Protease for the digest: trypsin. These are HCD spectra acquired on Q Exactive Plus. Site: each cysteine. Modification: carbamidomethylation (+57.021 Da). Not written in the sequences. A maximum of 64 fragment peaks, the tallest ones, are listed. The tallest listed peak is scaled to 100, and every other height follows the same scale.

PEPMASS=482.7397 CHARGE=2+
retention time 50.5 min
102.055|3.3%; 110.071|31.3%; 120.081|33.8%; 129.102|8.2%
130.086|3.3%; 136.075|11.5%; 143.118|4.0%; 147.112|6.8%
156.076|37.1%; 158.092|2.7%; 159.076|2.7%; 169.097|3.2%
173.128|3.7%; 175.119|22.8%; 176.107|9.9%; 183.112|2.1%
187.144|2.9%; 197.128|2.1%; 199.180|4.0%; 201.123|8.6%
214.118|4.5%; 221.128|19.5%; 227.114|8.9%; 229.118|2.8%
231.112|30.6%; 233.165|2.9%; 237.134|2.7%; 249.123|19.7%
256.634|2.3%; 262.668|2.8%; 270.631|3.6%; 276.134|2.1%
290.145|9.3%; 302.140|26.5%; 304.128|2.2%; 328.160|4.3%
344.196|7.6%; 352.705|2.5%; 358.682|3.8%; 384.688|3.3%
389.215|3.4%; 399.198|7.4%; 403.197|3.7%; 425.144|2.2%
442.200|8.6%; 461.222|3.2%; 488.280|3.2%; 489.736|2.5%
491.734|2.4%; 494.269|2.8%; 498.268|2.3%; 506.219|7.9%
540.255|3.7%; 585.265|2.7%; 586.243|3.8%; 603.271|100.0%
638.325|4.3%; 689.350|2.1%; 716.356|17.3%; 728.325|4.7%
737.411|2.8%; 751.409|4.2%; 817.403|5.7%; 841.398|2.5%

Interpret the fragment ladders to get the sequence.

The neutral mass is 963.465 Da for the 2+ precursor at m/z 482.7397.

y series read C-terminus first; origin at water plus a proton (19.018):
y1 175.119: +156.101 = R
y2 290.145: +115.026 = D
y4 506.219: +216.074 = a gap that fits D + T, or E + S (order open)
y5 603.271: +97.052 = P
y6 716.356: +113.085 = L/I
y7 817.403: +101.047 = T
From the last y ion up to MH+: 147.07 = F

Putting the steps together: FTLP[gap 216.074]DR. This is not a full sequence. Each L may be isoleucine.

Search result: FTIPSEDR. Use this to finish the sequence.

SE weighs 216.075, for the gap of 216.074.
Calculated mass 963.466 Da; observed 963.465 Da.

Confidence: almost certain, 99%
Interpreted peaks: 102.055 is immonium E, 120.081 is immonium F, 158.092 is y1-NH3, 175.119 is y1, 221.128 is a2, 231.112 is b2-H2O, 249.123 is b2, 290.145 is y2, 302.140 is y5++, 344.196 is b3-H2O, 358.682 is y6++, 506.219 is y4, 585.265 is y5-H2O, 586.243 is y5-NH3, 603.271 is y5, 716.356 is y6, 817.403 is y7